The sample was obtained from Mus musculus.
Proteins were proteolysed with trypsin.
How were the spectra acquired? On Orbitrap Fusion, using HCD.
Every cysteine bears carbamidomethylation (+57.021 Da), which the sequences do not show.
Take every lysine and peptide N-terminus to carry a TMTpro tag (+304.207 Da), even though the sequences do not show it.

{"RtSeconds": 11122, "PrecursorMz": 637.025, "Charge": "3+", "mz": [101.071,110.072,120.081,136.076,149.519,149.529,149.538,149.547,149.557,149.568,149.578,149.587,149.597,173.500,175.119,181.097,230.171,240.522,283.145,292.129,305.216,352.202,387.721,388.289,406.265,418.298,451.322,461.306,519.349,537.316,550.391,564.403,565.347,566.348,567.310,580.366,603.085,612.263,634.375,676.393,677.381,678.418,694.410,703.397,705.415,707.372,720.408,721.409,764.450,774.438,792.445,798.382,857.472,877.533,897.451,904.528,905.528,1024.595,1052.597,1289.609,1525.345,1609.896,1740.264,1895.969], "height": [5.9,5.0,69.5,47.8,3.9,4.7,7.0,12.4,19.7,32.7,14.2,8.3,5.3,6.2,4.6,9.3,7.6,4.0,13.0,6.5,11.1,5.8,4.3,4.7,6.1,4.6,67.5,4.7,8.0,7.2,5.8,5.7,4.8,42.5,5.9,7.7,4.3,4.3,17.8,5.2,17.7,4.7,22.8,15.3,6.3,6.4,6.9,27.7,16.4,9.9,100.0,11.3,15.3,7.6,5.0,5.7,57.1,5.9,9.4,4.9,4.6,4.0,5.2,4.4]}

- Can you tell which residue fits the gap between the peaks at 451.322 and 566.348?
  Observed 115.026, residue mass 115.027, matched to aspartate (D).

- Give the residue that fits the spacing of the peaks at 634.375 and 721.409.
  Gap of 87.034 observed, consistent with residue mass 87.032 for serine (S).

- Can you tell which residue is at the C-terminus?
  K = lysine.

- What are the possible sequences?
  1) TLDSALFYQDK (very strong, 99%)

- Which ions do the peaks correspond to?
  101.071 -> Imm-Q, 120.081 -> Imm-F, 136.076 -> Imm-Y, 292.129 -> int YQ, 305.216 -> cleaved tag, 406.265 -> b1, 451.322 -> y1, 519.349 -> b2, 566.348 -> y2, 634.375 -> b3, 676.393 -> y3-H2O, 677.381 -> y3-NH3, 694.410 -> y3, 703.397 -> b4-H2O, 721.409 -> b4, 764.450 -> a5, 774.438 -> b5-H2O, 792.445 -> b5, 857.472 -> y4, 877.533 -> a6, 905.528 -> b6, 1052.597 -> b7

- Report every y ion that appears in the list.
  y1, y2, y3 and y4.

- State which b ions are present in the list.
  b1, b2, b3, b4, b5, b6 and b7.

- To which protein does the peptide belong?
  Ubiquitin carboxyl-terminal hydrolase 24 (Usp24, B1AY13), residues 2242 to 2252.